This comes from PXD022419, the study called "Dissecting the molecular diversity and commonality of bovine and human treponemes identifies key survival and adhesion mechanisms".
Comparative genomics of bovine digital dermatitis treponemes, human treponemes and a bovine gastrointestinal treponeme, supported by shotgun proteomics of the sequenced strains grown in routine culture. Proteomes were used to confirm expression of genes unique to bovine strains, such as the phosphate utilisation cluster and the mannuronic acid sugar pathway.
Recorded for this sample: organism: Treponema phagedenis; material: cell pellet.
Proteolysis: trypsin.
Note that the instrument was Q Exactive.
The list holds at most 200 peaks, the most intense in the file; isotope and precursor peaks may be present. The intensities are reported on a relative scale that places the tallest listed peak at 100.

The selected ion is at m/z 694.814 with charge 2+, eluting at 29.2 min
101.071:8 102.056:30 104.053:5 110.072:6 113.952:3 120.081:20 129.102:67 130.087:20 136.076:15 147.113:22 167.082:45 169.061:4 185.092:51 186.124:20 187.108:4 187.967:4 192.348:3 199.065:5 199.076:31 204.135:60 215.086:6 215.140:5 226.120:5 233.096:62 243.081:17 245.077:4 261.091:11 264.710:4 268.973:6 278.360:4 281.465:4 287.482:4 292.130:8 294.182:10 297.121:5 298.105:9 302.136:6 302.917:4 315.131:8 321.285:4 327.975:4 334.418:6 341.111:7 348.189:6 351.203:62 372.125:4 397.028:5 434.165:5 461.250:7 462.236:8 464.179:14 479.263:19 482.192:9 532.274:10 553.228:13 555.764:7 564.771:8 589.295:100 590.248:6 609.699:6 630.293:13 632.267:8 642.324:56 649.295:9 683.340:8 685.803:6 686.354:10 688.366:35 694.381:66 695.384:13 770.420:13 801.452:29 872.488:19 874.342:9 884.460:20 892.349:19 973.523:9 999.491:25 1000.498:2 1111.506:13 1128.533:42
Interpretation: EMEDNKYQFGK
How sure: 99%
PTMs: none
Share of listed intensity explained: 52%
Backbone bonds with an ion: 10 of 10
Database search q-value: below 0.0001
Protein: Histidine ammonia-lyase (hutH, A0AAE6M7T2)
Residues: 451-461
Observed mass: 1387.613 Da
Order taken from the database: none
Interpreted peaks: 147.113 [y1+ +K] | 204.135 [y2+ +G] | 351.203 [y3+ +F] | 479.263 [y4+ +Q] | 642.324 [y5+ +Y] | 770.420 [y6+ +K] | 884.460 [y7+ +N] | 999.491 [y8+ +D] | 1128.533 [y9+ +E] | 564.771 [y9++] | 630.293 [y10++ +M] | 261.091 [b2+ +EM] | 129.102 [y1-H2O+] | 130.087 [y1-NH3+] | 186.124 [y2-H2O+] | 187.108 [y2-NH3+] | 461.250 [y4-H2O+] | 462.236 [y4-NH3+] | 1111.506 [y9-NH3+] | 555.764 [y9-H2O++] | 243.081 [b2-H2O+] | 372.125 [b3-H2O+] | 892.349 [b7-H2O+] | 102.056 [a1+] | 233.096 [a2+] | 685.803 [precursor-H2O++] | 245.077 [int(ED)] | 292.130 [int(YQ)] | 101.071 [imm Q] | 104.053 [imm M] | 120.081 [imm F] | 136.076 [imm Y] | 1000.498 [y8+ isotope]